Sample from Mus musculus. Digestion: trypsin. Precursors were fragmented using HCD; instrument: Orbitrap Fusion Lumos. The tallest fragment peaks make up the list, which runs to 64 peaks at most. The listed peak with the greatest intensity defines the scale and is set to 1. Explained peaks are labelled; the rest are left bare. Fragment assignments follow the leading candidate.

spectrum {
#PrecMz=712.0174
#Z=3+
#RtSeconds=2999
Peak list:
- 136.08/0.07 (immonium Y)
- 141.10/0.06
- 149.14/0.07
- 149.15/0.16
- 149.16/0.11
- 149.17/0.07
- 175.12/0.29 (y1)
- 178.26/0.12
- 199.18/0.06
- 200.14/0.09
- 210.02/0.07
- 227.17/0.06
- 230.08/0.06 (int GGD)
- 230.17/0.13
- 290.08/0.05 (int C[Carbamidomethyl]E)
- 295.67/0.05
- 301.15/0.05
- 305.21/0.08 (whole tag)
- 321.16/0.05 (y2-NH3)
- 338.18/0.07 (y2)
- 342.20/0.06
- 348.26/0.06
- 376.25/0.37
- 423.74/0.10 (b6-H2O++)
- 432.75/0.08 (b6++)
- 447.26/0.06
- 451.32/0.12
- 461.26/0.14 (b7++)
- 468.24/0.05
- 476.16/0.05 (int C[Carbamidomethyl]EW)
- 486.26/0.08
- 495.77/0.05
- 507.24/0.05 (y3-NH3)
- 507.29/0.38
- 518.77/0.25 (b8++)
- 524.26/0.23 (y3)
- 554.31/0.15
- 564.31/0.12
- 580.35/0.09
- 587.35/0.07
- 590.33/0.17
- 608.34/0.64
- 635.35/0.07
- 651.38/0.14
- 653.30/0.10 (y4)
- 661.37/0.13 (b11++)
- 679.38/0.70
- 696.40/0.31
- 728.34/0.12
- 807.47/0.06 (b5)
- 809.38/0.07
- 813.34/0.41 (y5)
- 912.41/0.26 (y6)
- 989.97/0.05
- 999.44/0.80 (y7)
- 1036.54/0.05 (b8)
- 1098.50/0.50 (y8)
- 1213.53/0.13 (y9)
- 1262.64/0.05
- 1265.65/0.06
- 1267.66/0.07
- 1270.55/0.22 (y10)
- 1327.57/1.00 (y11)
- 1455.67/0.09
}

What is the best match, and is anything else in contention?
AMTAK[TMTpro]GGDVSVC[Carbamidomethyl]EWYR - 0.99

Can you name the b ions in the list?
b5, b6, b7, b8 and b11.

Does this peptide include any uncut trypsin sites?
The peptide has 1, after K5.

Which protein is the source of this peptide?
Cytochrome c oxidase subunit 6B1 (Cox6b1, P56391), residues 43 to 58.